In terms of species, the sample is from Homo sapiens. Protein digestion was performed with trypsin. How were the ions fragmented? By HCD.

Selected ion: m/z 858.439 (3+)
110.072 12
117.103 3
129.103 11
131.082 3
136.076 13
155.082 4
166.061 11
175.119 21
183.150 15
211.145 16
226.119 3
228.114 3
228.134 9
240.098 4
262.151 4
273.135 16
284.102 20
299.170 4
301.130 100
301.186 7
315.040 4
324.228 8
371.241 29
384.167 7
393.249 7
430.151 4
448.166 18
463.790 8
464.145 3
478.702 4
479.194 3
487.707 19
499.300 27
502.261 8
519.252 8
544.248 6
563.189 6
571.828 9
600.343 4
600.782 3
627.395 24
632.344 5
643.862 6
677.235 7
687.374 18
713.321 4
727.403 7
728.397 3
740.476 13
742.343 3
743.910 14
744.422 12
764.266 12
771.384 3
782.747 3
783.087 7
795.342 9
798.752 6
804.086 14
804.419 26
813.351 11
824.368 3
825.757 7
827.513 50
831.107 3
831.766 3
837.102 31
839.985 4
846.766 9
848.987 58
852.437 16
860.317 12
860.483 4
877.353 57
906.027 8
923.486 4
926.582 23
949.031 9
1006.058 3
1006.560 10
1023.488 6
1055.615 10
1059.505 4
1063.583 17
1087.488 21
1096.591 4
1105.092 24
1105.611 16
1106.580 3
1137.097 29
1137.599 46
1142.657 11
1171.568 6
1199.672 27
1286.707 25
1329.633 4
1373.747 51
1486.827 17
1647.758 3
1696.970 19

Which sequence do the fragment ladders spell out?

At charge 3+, a precursor m/z of 858.439 gives a neutral mass of 2572.295 Da.

Series: y; read from: C-terminus; start: water plus a proton (19.018):
y1 175.119: +156.101 = R
y3 371.241: +196.122 = tentatively P + V, order unknown
y4 499.300: +128.059 = Q
y5 627.395: +128.095 = K
y6 740.476: +113.081 = L/I
y7 827.513: +87.037 = S
y8 926.582: +99.069 = V
y9 1055.615: +129.033 = E
y10 1142.657: +87.042 = S
y11 1199.672: +57.015 = G
y12 1286.707: +87.035 = S
y13 1373.747: +87.040 = S
y14 1486.827: +113.080 = L/I
y16 1696.970: +210.143 = tentatively L/I + P, order unknown
Mass difference, last y ion to MH+: 876.33 = an unassigned stretch

b-ion series, N-terminus onward, starting at 1.007 (a proton):
b2 301.130: +300.123 = tentatively H + Y, or N + W, order unknown
b3 448.166: +147.036 = M(+15.99)
b4 563.189: +115.023 = D
b5 677.235: +114.046 = N
b6 764.266: +87.031 = S
b7 877.353: +113.087 = L/I
b9 1087.488: +210.135 = tentatively L/I + P, order unknown

Sequence with mass gaps: <gap 300.123>M(ox)DNSL<gap 210.135>LSSGSEVSLKQ<gap 196.122>R. I and L are not distinguished.

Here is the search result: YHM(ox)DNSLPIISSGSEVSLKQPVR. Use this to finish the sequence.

YH weighs 300.122, for the gap of 300.123.
PI weighs 210.137, for the gap of 210.135.
PV weighs 196.121, for the gap of 196.122.
The whole peptide comes to 2572.296 Da, against 2572.295 measured.

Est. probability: 99%
Fragment assignments:
110.072	imm(H)
136.076	imm(Y)
175.119	y(1)
183.150	internal LP-CO
211.145	internal LP
226.119	internal QP
273.135	a(2)
301.130	b(2)
324.228	internal LPI
371.241	y(3)
384.167	b(3)-CH4SO
430.151	b(3)-H2O
448.166	b(3)
463.790	y(8)^2+
464.145	internal M(ox)DNS
478.702	b(8)-H2O^2+
479.194	b(8)-NH3^2+
487.707	b(8)^2+
499.300	y(4)
544.248	b(9)^2+
563.189	b(4)
571.828	y(10)^2+
600.343	y(11)^2+
600.782	b(10)^2+
627.395	y(5)
643.862	y(12)^2+
677.235	b(5)
687.374	y(13)^2+
740.476	y(6)
743.910	y(14)^2+
764.266	b(6)
804.086	y(22)^3+
804.419	y(22)^3+ M+1
813.351	b(7)-CH4SO
824.368	b(15)^2+
827.513	y(7)
837.102	precursor-CH4SO^3+
839.985	y(16)-H2O^2+
848.987	y(16)^2+
852.437	precursor-H2O^3+
860.317	b(7)-NH3
877.353	b(7)
926.582	y(8)
949.031	y(18)^2+
1006.058	y(19)^2+
1023.488	b(9)-CH4SO
1055.615	y(9)
1063.583	y(20)^2+
1087.488	b(9)
1105.092	y(21)-CH4SO^2+
1137.097	y(21)^2+
1137.599	y(21)^2+ M+1
1142.657	y(10)
1199.672	y(11)
1286.707	y(12)
1373.747	y(13)
1486.827	y(14)
1647.758	b(15)
1696.970	y(16)